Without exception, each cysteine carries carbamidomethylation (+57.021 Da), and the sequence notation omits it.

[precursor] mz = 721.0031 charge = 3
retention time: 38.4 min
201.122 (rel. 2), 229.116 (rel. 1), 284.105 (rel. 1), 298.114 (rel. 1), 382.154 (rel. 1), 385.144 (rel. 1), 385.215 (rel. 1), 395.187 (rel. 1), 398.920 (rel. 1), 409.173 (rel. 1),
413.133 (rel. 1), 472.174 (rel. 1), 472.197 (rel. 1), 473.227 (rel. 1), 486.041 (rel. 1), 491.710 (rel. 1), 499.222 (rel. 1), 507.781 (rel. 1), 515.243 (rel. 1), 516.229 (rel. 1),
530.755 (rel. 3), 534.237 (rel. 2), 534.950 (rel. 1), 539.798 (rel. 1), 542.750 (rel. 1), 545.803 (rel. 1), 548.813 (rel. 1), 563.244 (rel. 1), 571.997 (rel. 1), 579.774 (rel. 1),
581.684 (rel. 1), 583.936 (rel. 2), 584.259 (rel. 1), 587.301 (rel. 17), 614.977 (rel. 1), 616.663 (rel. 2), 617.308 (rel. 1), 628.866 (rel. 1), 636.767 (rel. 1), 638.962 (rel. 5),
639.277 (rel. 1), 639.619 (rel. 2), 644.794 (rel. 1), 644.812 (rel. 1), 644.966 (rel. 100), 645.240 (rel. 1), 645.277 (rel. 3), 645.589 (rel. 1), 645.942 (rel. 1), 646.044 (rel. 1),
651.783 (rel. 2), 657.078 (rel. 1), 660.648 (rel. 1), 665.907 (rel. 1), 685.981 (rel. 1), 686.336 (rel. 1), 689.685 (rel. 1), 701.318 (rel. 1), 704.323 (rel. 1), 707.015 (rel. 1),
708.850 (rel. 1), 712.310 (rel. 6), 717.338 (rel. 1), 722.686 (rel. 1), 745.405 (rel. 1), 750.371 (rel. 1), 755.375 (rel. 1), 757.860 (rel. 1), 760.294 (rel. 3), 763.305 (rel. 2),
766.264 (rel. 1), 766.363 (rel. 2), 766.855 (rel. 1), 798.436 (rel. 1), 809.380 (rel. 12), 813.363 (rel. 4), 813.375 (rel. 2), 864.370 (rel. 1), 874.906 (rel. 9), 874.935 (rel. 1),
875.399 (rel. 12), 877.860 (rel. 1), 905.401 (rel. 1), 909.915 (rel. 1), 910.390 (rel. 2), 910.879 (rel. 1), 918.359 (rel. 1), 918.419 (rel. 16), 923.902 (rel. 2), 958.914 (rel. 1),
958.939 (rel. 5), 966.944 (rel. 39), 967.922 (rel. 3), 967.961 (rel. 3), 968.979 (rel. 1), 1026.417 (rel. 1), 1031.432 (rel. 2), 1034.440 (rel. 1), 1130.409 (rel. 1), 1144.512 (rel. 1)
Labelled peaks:
201.122: a2+
229.116: b2+
395.187: b4-H2O+
530.755: y8++
587.301: y9++
644.812: y10++
644.966: y16+++
708.850: y11++
809.380: y13++
874.906: y14++
909.915: y15-NH3++
918.419: y15++
966.944: y16++
Peptide candidates:
  DIPSMSNQDIRDCHVFAR [90%]
Monoisotopic mass: 2159.9841 Da
Share of listed intensity explained: 59%
Bonds covered: 8 of 17
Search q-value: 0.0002
From protein: Potassium-transporting ATPase ATP-binding subunit (NEF87_001576, A0ABY6HPD0)
Location: 618-635
Taxon: Candidatus Lokiarchaeum
Neutral mass: 2159.987 Da
Order taken from the database: D1-I2, S6-N7, R11-R18

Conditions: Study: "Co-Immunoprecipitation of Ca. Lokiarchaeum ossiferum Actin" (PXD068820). Sample organism: Candidatus Lokiarchaeum ossiferum. Sample details: material: formaldehyde-crosslinked cell lysate; treatment: IgG beads (control); extract: immunoprecipitation, on-bead digest. The peptides come from proteins digested with trypsin. Instrument for these spectra: timsTOF HT.